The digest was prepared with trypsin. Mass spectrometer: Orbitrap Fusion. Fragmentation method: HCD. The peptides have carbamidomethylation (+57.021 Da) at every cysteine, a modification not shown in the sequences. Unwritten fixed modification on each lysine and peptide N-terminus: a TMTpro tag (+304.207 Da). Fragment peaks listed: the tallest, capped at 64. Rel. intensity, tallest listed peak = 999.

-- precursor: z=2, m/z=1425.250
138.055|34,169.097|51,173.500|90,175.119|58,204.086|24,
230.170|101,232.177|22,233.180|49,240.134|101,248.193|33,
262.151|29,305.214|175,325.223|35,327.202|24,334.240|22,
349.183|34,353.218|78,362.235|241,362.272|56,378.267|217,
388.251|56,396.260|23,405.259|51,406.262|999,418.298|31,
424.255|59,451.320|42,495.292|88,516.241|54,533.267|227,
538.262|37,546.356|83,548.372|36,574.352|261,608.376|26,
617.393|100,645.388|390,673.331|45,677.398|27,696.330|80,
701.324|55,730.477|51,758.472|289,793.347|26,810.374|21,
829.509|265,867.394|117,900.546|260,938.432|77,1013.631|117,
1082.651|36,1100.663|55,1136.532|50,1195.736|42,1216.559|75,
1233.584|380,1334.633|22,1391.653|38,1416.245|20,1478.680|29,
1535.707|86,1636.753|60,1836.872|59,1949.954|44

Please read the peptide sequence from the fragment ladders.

The neutral mass is 2848.485 Da for the 2+ precursor at m/z 1425.250.

y ladder (C-terminus first), start = water + proton (19.018):
y1 175.119: +156.101 = R
y2 262.151: +87.032 = S
y3 349.183: +87.032 = S
y5 533.267: +184.084 = a gap that could be P + S
y6 696.330: +163.063 = Y
y7 810.374: +114.044 = N
y8 867.394: +57.020 = G
y9 938.432: +71.038 = A
y11 1136.532: +198.100 = a gap that could be P + T
y12 1233.584: +97.052 = P
y13 1334.633: +101.049 = T
y14 1391.653: +57.020 = G
y15 1478.680: +87.027 = S
y16 1535.707: +57.027 = G
y17 1636.753: +101.046 = T
y19 1836.872: +200.119 = a gap that could be L/I + S, or T + V
y20 1949.954: +113.082 = L/I
From the final y ion to the full peptide (MH+): 899.54 = an unresolved gap

b ladder as read from the N-terminus, with a proton (1.007) as the base:
b1 406.262: +405.255 = T with the terminal +304.21
b3 574.352: +168.090 = a gap that could be A + P
b4 645.388: +71.036 = A
b5 758.472: +113.084 = L/I
b6 829.509: +71.037 = A
b7 900.546: +71.037 = A
b8 1013.631: +113.085 = L/I
b9 1100.663: +87.032 = S

From b 1100.663, y 1636.753 and the neutral mass: 113.08 = L/I

Combined: T<168.090>ALAALSLTGSGTP<198.100>AGNY<184.084>SSR. These steps give only the mass of each gap. Leu and Ile weigh the same, so both are written L.

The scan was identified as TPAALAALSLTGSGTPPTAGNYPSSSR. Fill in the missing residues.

PA weighs 168.090, for the gap of 168.090.
PT weighs 198.100, for the gap of 198.100.
PS weighs 184.085, for the gap of 184.084.
Peptide mass: 2848.489 Da (calculated).

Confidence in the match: almost certain, 99%
Peak annotations:
| m/z | ion |
|---|---|
| 406.262 | b1 |
| 645.388 | b4 |
| 1233.584 | y12 |
| 758.472 | b5 |
| 829.509 | b6 |
| 574.352 | b3 |
| 900.546 | b7 |
| 533.267 | y5 |
| 378.267 | a1 |
| 305.214 | whole tag |
| 1013.631 | b8 |
| 867.394 | y8 |
| 240.134 | PAA internal |
| 617.393 | a4 |
| 495.292 | PAALAA internal |
| 1535.707 | y16 |
| 546.356 | a3 |
| 696.330 | y6 |
| 353.218 | PAAL internal |
| 938.432 | y9 |
| 1216.559 | y12-NH3 |
| 1636.753 | y17 |
| 424.255 | PAALA internal |
| 1836.872 | y19 |
| 175.119 | y1 |
| 1100.663 | b9 |
| 516.241 | y5-NH3 |
| 730.477 | a5 |
| 169.097 | PA internal |
| 1136.532 | y11 |
| 1949.954 | y20 |
| 1195.736 | b10-H2O |
| 1391.653 | y14 |
| 538.262 | PPTAGN internal |
| 1082.651 | b9-H2O |
| 349.183 | y3 |
| 262.151 | y2 |
| 1478.680 | y15 |
| 793.347 | y7-NH3 |
| 327.202 | AALA internal |
| 1334.633 | y13 |
| 810.374 | y7 |
| 1416.245 | precursor-H2O^2 |